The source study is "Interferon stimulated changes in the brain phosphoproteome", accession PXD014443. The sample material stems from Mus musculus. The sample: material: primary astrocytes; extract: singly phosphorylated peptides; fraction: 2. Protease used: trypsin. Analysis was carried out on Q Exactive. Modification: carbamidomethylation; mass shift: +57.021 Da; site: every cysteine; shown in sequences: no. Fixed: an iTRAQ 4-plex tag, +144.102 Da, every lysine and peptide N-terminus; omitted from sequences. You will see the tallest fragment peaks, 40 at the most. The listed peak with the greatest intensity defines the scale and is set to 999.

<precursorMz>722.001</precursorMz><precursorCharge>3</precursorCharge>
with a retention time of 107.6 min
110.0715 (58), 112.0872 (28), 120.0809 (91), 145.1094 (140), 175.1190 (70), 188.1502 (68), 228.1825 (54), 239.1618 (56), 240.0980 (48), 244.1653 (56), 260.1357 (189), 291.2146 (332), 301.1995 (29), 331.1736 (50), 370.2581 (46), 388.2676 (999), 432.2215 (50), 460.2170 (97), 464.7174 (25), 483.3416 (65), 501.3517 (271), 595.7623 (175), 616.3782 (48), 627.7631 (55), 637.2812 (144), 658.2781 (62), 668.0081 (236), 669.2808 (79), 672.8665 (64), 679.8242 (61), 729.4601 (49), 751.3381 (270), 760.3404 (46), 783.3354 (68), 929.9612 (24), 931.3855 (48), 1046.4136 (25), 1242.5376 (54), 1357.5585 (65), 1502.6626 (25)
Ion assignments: 291.21: y1, 388.27: y2, 501.35: y3, 616.38: y4, 729.46: y5, 260.14: b1, 331.17: b2, 460.22: b3, 627.76: b9^2, 370.26: y2-18, 483.34: y3-18, 672.87: y10-98^2, 658.28: b5-64, 669.28: b10-98^2, 783.34: b12-98^2, 432.22: a3, 112.09: imm(R-17), 120.08: imm(F), 145.11: intact tag
Peptide call: DAEM(ox)DRNFDT(ph)LDLPK
Confidence in the match: very high, 99%
Mods: oxidation on M4 and phosphorylation on T10
Formula: C83[13C]6H143N22[15N]2O34PS
Bond coverage: 9 of 14
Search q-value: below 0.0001
Protein: Splicing regulator ARVCF (Arvcf, P98203)
Position in protein: 634-648
Protein's organism: Mus musculus
Observed mass: 2162.981 Da
Order taken from the database: M4-D9